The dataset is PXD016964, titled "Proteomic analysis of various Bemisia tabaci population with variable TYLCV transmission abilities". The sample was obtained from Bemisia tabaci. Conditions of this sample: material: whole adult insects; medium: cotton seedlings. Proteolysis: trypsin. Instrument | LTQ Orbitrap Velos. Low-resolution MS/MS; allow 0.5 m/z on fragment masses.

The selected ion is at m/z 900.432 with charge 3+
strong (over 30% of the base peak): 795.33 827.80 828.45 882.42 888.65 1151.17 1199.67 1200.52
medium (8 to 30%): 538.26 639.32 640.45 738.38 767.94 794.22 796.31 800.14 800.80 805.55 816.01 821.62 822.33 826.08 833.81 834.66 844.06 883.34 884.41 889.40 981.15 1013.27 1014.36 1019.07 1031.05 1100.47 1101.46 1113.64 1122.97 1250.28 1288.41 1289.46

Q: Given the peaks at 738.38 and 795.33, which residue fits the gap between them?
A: The separation is 56.95, consistent with glycine (G) at residue mass 57.02.

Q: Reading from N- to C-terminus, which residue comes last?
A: It is arginine (R).

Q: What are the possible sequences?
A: LSTPTYGDLNHLVSSTMSGVTTC[Methylthio]LR
Estimated probability: 0.99
Also possible: none

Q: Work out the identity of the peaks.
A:
m/z 538.26: y4+
m/z 639.32: y5+
m/z 640.45: y5+ M+1
m/z 738.38: y6+
m/z 767.94: y21+++
m/z 795.33: y7+
m/z 796.31: y7+ M+1
m/z 800.14: y22+++
m/z 833.81: y23+++
m/z 844.06: b16++
m/z 882.42: y8+
m/z 883.34: y8+ M+1
m/z 1013.27: y9+
m/z 1014.36: y9+ M+1
m/z 1019.07: y19++
m/z 1031.05: b20++
m/z 1100.47: y20++
m/z 1151.17: y21++
m/z 1199.67: y22++ or b11+
m/z 1250.28: y23++
m/z 1288.41: y12+
m/z 1289.46: y12+ M+1

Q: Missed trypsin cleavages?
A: Missed sites: 0.